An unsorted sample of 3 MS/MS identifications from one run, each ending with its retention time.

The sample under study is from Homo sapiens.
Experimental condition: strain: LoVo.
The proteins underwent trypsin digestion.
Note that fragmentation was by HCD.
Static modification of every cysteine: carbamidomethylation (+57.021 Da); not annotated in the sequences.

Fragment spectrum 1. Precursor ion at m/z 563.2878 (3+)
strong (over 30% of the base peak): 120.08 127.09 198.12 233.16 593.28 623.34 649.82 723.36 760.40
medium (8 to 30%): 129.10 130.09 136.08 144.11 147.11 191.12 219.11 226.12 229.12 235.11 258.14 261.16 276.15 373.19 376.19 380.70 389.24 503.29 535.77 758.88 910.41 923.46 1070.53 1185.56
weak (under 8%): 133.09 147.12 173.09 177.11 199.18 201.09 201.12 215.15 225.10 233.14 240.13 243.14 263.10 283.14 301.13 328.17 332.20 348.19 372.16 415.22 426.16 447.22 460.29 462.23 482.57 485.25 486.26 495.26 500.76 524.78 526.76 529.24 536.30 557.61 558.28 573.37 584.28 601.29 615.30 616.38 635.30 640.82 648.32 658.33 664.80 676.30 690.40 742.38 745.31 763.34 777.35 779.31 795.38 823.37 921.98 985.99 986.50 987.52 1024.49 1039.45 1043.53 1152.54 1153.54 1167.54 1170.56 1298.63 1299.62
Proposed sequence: [Carbamyl]-KAFLDFYHSFLEK
Certainty: 0.99
Assigned peaks:
120.08 → Imm-F
593.28 → y9(2+)
649.82 → y10(2+)
723.36 → y11(2+)
233.16 → internal FL-CO
760.40 → y6
623.34 → y5
1185.56 → y9
226.12 → b2-NH3
923.46 → y7
376.19 → internal FLD
147.11 → y1
758.88 → y12(2+)
129.10 → y1-H2O
191.12 → internal AF-CO
535.77 → y8(2+)
136.08 → Imm-Y
130.09 → y1-NH3
1070.53 → y8
219.11 → internal AF
380.70 → y6(2+)
261.16 → internal FL
276.15 → y2
258.14 → y2-H2O
373.19 → b3-NH3
235.11 → internal SF
144.11 → a1
389.24 → y3
503.29 → b4
229.12 → internal LD
462.23 → y7(2+)
215.15 → a2
742.38 → y6-H2O
1299.62 → b10
243.14 → b2
536.30 → y4
1152.54 → b9
1153.54 → b9+i
1298.63 → y10
201.12 → internal LD-CO
526.76 → y8-H2O(2+)
482.57 → y11(3+)
601.29 → b5-NH3
640.82 → y10-H2O(2+)
301.13 → internal YH
447.22 → internal AFLD
225.10 → internal HS
263.10 → internal DF
584.28 → y9-H2O(2+)
372.16 → internal HSF
348.19 → internal SFL
1167.54 → y9-H2O
485.25 → internal HSFL
557.61 → p-NH3(3+)
332.20 → internal AFL
Elution time: 165.6 minutes

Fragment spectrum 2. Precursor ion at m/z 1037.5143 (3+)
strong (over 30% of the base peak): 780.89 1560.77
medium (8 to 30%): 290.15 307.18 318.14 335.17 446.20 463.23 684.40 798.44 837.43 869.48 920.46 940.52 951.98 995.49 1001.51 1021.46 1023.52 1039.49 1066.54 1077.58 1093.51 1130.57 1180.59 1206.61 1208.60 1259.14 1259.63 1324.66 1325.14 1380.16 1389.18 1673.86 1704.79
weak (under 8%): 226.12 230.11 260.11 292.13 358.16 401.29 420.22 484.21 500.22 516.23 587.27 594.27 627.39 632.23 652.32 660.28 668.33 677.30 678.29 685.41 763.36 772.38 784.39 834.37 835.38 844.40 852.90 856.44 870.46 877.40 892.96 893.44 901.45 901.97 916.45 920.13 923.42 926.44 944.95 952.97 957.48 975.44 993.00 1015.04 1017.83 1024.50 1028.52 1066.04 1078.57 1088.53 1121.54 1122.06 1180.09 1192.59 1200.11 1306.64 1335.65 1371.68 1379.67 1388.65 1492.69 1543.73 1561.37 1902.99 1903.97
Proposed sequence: [Carbamyl]-KYQMTGVEEVTQIPQEEHAANGPELLR
Certainty: 0.95
Assigned peaks:
1560.77 → y14
780.89 → y14(2+)
1130.57 → y20(2+)
1208.60 → y22(2+)
463.23 → b3
951.98 → y17(2+)
446.20 → b3-NH3
1324.66 → y24(2+)
335.17 → b2
1077.58 → y10
1259.14 → y23(2+)
307.18 → a2
940.52 → y9
837.43 → y15(2+)
1206.61 → y11
684.40 → y6
869.48 → y8
1001.51 → y18(2+)
1673.86 → y15
798.44 → y7
318.14 → b2-NH3
1380.16 → y25-NH3(2+)
1543.73 → y14-NH3
1122.06 → y20-NH3(2+)
834.37 → b7-NH3
952.97 → b16(2+)
292.13 → internal YQ
1121.54 → b19(2+)
1066.04 → y19(2+)
594.27 → b4
1379.67 → y25-H2O(2+)
772.38 → y14-NH3(2+)
230.11 → internal TQ
1200.11 → y22-NH3(2+)
1335.65 → y12
401.29 → y3
627.39 → y5
260.11 → internal QM
901.45 → y16(2+)
678.29 → b5-NH3
677.30 → b5-H2O
358.16 → internal VEE
226.12 → internal PQ
1180.09 → y21(2+)
668.33 → y12(2+)
1902.99 → y17
892.96 → y16-NH3(2+)
993.00 → y18-NH3(2+)
Elution time: 125.7 minutes

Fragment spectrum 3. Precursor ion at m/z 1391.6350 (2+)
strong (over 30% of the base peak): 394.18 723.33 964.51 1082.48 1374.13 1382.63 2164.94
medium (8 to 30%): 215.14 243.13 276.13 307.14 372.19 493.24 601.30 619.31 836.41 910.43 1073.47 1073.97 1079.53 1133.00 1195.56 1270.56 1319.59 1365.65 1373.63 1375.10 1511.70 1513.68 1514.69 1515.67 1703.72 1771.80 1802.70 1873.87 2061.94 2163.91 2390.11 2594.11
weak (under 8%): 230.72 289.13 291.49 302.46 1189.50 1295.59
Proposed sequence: ELFQTPGHTEESMTDDKITEVSCK
Certainty: 0.99
Assigned peaks:
1382.63 → p-H2O(2+)
1082.48 → y19(2+)
723.33 → y6
394.18 → y3
964.51 → y8
1079.53 → y9
493.24 → y4
1073.97 → y19-NH3(2+)
1133.00 → y20(2+)
2163.91 → y19
910.43 → b8
1073.47 → y19-H2O(2+)
1514.69 → y13+i
307.14 → y2
215.14 → a2
1513.68 → y13
276.13 → internal FQ
1270.56 → y22(2+)
1703.72 → b15
243.13 → b2
372.19 → b3-H2O
601.30 → b5-H2O
836.41 → y7
619.31 → b5
1295.59 → y11
289.13 → y2-H2O
Elution time: 67.7 minutes